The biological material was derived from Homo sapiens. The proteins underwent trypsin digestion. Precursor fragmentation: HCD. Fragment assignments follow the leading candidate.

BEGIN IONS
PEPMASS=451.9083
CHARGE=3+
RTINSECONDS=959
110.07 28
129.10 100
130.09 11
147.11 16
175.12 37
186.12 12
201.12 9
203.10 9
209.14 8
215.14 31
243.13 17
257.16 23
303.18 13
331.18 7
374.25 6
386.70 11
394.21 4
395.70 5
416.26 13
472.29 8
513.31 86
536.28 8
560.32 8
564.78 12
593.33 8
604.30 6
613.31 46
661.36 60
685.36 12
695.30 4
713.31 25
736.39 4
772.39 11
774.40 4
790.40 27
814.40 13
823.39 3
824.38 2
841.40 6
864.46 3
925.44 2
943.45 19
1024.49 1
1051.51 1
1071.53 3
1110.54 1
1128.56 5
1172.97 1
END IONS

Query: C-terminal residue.
That is arginine (R).

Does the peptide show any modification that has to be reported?
None.

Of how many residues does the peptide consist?
Residue count: 12.

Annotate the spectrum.
y1 at 175.12, y2 at 303.18, y3 at 416.26, y4 at 513.31, y4 2+ at 257.16, y6 at 685.36, y7 at 814.40, y8 at 943.45, y9 at 1071.53, y9 2+ at 536.28, y10 at 1128.56, y10 2+ at 564.78, y11 2+ at 613.31, b8 at 841.40, y8-H2O at 925.44, y11-H2O 2+ at 604.30, b8-H2O at 823.39, b8-NH3 at 824.38, internal GK at 186.12

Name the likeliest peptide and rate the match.
1) KPGKEEGDPLQR, probability 0.99

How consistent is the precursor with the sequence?
Against the calculated m/z of 451.9089, the error is -1.3 ppm.